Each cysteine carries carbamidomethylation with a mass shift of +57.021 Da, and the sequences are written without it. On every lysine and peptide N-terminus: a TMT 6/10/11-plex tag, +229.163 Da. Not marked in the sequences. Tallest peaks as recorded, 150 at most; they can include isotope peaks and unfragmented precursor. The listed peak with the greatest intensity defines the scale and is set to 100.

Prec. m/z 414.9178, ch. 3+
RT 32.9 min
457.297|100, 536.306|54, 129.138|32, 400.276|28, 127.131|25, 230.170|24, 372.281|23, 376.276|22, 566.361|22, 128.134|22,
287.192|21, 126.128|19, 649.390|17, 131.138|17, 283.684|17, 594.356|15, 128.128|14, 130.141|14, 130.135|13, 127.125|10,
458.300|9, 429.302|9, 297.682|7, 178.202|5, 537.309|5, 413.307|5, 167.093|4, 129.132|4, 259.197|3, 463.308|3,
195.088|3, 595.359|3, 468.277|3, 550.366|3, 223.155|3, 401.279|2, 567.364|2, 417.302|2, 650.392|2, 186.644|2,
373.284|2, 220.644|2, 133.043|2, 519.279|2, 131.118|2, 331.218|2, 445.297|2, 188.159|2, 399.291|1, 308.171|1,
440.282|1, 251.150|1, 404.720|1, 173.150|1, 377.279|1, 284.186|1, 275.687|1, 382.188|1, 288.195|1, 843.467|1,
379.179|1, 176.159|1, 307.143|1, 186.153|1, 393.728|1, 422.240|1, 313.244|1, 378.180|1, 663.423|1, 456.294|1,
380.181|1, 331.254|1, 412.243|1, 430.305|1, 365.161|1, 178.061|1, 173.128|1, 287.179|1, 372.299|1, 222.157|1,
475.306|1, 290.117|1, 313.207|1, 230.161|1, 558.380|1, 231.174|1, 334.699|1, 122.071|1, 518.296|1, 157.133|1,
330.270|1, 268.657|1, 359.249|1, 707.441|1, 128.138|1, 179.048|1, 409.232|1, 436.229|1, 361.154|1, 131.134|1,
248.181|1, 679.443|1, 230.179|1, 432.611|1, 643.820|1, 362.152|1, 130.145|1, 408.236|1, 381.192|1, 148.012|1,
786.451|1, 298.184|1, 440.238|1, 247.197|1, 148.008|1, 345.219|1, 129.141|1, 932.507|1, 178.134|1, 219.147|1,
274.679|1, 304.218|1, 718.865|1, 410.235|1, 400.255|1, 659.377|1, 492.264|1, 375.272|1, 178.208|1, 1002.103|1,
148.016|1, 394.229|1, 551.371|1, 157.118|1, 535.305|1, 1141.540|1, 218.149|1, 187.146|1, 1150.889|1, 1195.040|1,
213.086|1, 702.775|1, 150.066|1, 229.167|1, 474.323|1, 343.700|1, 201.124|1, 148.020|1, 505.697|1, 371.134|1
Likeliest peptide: GIGHLCK
Chance of being right: 99%
Close rivals: none close
Formula: C49[13C]8H97N13[15N]2O13S
Calculated monoisotopic mass: 1241.7320 Da
Precursor error: -0.4 ppm
Matched intensity: 85%
Protein: L-serine dehydratase/L-threonine deaminase (Sds, Q8VBT2)
Position in protein: 44-50
Taxon: Mus musculus
Peak identities: reporter ion (126.128); reporter ion (127.125); reporter ion (127.131); reporter ion (128.128); reporter ion (128.134); reporter ion (128.138); reporter ion (129.132); reporter ion (129.138); reporter ion (129.141); reporter ion (130.135); reporter ion (130.141); reporter ion (130.145); reporter ion (131.134); reporter ion (131.138); immonium C(cam) (133.043); int. GH-CO (167.093); int. GH (195.088); int. HL-CO (223.155); cleaved tag (230.170); cleaved tag iso1 (231.174); int. HL (251.150); a1 (259.197); y2^2+ (268.657); b1 (287.192); b1 iso1 (288.195); b4^2+ (297.682); b4^2+ iso1 (298.184); int. IGH (308.171); b5-H2O^2+ (345.219); y1-NH3 (359.249); a2 (372.281); a2 iso1 (373.284); y1 (376.276); y1 iso1 (377.279); y4^2+ (393.728); y4^2+ iso1 (394.229); b2 (400.276); b2 iso1 (401.279); y5^2+ (422.240); a3 (429.302); a3 iso1 (430.305); b3 (457.297); b3 iso1 (458.300); y2-H2O (518.296); y2-NH3 (519.279); y2 (536.306); y2 iso1 (537.309); a4 (566.361); a4 iso1 (567.364); b4 (594.356); b4 iso1 (595.359); y3 (649.390); y3 iso1 (650.392); a5 (679.443); b5 (707.441); y4 (786.451); y5 (843.467)

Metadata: The sample was sourced from Mus musculus. Experimental condition: run type: fraction series; material: liver; genotype: Hlcs floxed; time: 24 h fasted; tmt mix: eGFP-injected control and iCre-injected Hlcs liver knockout; fraction: 10. Digestion protease: trypsin. Fragmentation was carried out by HCD, with Orbitrap Fusion Lumos as the instrument.